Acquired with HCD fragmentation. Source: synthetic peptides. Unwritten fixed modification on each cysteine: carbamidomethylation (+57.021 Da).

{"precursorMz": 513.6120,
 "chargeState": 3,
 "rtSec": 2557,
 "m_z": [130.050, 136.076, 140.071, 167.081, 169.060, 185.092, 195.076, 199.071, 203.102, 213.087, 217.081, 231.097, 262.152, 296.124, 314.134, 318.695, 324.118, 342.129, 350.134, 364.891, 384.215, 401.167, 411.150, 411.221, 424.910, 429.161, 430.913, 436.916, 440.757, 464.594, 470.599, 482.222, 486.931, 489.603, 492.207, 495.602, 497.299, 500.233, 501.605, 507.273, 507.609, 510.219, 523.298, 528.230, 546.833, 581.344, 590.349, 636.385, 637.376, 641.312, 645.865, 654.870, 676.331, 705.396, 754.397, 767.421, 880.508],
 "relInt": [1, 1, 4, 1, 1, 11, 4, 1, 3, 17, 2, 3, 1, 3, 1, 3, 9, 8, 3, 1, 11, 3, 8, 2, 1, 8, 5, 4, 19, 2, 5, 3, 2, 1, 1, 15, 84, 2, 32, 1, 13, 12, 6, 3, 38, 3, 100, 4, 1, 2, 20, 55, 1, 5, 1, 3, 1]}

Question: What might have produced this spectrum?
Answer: ETESVLLMIGYRK
Match confidence: 0.99

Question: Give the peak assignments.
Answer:
590.349	y10 2+
497.299	y8 2+
654.870	y11 2+
546.833	y9 2+
645.865	y11-H2O 2+
440.757	y7 2+
213.087	b2-H2O
507.609	prec-H2O 3+
384.215	y6 2+
429.161	b4-H2O
342.129	b3-H2O
523.298	y4
705.396	y12 2+
470.599	y12 3+
436.916	y11 3+
636.385	y5
231.097	b2
528.230	b5-H2O
767.421	y6
581.344	y10-H2O 2+
203.102	a2
318.695	y5 2+
641.312	b6-H2O
217.081	int. ES
262.152	y4 2+
880.508	y7
754.397	b7-H2O
136.076	immonium Y
199.071	int. ES-H2O